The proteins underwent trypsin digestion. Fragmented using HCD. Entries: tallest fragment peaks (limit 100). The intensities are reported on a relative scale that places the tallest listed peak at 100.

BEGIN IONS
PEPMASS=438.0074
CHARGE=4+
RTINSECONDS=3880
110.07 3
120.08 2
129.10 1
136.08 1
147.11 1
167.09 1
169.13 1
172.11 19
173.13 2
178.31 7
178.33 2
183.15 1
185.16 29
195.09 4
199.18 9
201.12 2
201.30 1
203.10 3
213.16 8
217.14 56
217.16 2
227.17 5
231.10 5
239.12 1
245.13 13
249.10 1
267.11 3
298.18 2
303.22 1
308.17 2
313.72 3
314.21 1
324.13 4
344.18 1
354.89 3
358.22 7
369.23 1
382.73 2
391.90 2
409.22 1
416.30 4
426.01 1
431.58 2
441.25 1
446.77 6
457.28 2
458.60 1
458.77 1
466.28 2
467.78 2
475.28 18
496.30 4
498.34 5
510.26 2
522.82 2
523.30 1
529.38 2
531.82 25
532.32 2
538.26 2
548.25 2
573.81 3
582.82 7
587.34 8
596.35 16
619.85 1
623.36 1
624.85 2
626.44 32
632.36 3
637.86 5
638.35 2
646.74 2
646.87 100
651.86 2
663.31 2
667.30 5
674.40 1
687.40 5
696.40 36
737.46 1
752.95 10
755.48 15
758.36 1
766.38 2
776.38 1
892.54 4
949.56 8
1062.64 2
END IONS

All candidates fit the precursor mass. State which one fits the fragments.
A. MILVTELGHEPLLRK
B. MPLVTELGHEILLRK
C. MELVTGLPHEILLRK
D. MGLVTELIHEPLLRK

A, i.e. MILVTELGHEPLLRK.

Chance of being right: 0.99
Interpreted peaks: imm(H) = 110.07, y1-H2O = 129.10, y1 = 147.11, GH-CO internal = 167.09, VT-CO internal = 173.13, LV-CO internal = 185.16, GH internal = 195.09, IL-CO internal = 199.18, VT internal = 201.12, TE-CO internal = 203.10, LV internal = 213.16, a2 = 217.14, IL internal = 227.17, TE internal = 231.10, HE-CO internal = 239.12, b2 = 245.13, HE-H2O internal = 249.10, HE internal = 267.11, y7³⁺ = 298.18, y2 = 303.22, LGH internal = 308.17, y5²⁺ = 313.72, LVT internal = 314.21, GHE internal = 324.13, TEL internal = 344.18, y9³⁺ = 354.89, b3 = 358.22, y6-H2O²⁺ = 369.23, y3 = 416.30, y11³⁺ = 431.58, y7²⁺ = 446.77, b4 = 457.28, y8-H2O²⁺ = 466.28, y8²⁺ = 475.28, y9-H2O²⁺ = 522.82, y4 = 529.38, y9²⁺ = 531.82, y10-H2O²⁺ = 587.34, y10²⁺ = 596.35, y5 = 626.44, y11-H2O²⁺ = 637.86, y11-NH3²⁺ = 638.35, y11²⁺ = 646.87, y12-H2O²⁺ = 687.40, y12²⁺ = 696.40, y13²⁺ = 752.95, y6 = 755.48, y7 = 892.54, y8 = 949.56, y9 = 1062.64